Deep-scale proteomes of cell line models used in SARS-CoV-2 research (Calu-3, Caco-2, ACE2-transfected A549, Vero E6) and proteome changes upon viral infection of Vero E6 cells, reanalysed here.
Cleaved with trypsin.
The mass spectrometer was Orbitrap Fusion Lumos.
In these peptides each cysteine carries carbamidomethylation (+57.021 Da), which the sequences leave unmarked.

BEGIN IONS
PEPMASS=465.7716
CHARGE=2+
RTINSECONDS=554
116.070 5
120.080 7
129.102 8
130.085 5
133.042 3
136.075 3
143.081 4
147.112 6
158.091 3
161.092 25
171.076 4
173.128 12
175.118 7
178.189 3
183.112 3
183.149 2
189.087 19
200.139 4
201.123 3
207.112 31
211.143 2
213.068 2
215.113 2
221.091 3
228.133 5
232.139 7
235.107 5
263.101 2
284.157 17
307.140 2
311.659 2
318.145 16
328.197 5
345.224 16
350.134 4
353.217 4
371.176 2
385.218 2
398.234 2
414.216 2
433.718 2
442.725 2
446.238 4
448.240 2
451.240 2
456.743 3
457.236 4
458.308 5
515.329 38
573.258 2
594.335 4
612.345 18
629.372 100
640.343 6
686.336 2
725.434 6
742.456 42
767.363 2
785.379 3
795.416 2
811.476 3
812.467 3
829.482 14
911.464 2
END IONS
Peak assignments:
175.118: y1
232.139: y2
345.224: y3
458.308: y4
515.329: y5
629.372: y6
742.456: y7
829.482: y8
189.087: b2
158.091: y1-17
215.113: y2-17
328.197: y3-17
612.345: y6-17
725.434: y7-17
811.476: y8-18
812.467: y8-17
171.076: b2-18
284.157: b3-18
161.092: a2
173.128: int. SI-28
183.112: int. SI-18
200.139: int. IN-28
201.123: int. SI
228.133: int. IN
Proposed sequence: TSINGLLGR
Confidence: confident
PTMs: none; Elemental formula: C39H71N13O13; Monoisotopic mass: 929.5294 Da; Mass error: -0.8 ppm; Intensity explained: 68%; Bonds covered: 8 of 8; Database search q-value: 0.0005; Stretches of unproven order: none